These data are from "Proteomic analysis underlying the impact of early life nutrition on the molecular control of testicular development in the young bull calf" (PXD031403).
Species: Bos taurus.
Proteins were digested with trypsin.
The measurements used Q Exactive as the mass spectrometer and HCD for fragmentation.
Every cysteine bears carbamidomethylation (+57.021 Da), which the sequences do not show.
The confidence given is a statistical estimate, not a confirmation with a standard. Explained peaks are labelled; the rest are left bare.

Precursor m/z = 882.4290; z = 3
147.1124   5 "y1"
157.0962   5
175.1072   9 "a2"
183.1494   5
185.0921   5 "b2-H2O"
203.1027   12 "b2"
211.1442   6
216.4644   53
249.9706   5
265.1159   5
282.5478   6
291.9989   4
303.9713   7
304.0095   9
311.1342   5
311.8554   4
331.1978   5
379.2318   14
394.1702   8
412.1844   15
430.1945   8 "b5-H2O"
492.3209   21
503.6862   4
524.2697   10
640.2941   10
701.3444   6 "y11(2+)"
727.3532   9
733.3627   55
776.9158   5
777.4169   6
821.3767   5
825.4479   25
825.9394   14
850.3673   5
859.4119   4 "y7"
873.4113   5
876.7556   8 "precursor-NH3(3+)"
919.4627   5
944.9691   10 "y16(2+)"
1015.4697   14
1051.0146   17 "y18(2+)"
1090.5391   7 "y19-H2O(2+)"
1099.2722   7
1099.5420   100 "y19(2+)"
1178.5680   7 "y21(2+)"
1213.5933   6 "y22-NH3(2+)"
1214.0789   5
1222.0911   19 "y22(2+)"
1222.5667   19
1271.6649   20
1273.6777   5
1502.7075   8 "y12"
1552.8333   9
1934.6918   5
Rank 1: TTSGTPPDSSLVTYELHSRPEQDK
Confidence: 0.90
Also possible: nothing close
Calculated monoisotopic mass: 2644.2617 Da; Error: +1.3 ppm; Explained intensity: 35%; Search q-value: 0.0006; Measured neutral mass: 2644.265 Da; Order not fixed by the main ion series: G4-T5, P7-D8, S9-V12, Y14-H17, S18-D23